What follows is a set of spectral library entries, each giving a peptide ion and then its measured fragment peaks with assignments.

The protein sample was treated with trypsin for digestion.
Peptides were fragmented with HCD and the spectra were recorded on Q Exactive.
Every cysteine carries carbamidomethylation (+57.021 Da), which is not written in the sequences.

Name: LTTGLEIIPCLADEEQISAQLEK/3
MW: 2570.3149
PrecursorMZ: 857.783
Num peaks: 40
197.128 16 b2-H2O
215.139 20 b2
230.095 27 int. PC-CO
243.134 23 int. LE
245.076 17 int. DE
258.090 63 int. PC
258.144 26 y2-H2O
276.155 24 y2
287.134 19 int. SAQ
300.155 17 int. GLE
355.197 14 b4-H2O
371.174 45 int. IPC
389.238 31 y3
401.202 23 int. TGLE
442.211 28 int. PCLA
484.236 15
486.291 16 b5
517.299 20 y4
557.238 46 int. PCLAD
579.313 14
588.334 32 y5
597.323 30 b6-H2O
615.335 37 b6
675.366 100 y6
686.279 14 int. PCLADE
692.396 24
710.408 36 b7-H2O
728.417 43 b7
788.450 55 y7
815.324 15
823.493 16 b8-H2O
841.502 26 b8
865.917 22 y15++
899.482 20 y8-NH3
916.510 22 y8
943.381 19
1045.551 26 y9
1174.593 17 y10
1289.625 31 y11
1360.658 26 y12
Estimated probability: 99%